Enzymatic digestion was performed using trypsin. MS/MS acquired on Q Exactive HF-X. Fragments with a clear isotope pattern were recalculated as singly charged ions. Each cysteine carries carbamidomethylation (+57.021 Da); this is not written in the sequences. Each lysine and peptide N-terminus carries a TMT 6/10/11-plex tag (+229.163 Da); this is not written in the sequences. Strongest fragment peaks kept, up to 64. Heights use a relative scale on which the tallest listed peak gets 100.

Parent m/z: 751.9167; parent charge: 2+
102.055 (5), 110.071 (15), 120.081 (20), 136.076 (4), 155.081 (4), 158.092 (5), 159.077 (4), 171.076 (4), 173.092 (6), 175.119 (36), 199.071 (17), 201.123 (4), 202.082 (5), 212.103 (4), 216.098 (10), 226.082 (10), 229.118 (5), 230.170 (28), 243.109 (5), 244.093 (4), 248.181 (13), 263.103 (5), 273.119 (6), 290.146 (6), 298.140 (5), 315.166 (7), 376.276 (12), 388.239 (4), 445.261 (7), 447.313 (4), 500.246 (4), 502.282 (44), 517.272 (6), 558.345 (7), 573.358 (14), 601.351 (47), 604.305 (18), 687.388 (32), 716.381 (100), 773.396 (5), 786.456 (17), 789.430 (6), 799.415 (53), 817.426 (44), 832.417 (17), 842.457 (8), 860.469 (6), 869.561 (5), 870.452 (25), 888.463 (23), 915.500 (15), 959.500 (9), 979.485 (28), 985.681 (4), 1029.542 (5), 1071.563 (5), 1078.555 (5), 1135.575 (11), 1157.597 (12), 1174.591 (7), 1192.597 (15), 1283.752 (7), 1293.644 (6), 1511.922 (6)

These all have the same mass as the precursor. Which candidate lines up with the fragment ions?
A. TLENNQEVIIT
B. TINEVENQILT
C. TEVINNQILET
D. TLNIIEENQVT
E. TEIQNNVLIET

TINEVENQILT, choice B.

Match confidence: 0.98
Annotated peaks: 799.415 is y7-NH3, 687.388 is b4, 230.170 is tag ion, 786.456 is b5, 915.500 is b6, 1157.597 is b8, 558.345 is b3, 1029.542 is b7, 102.055 is y1-H2O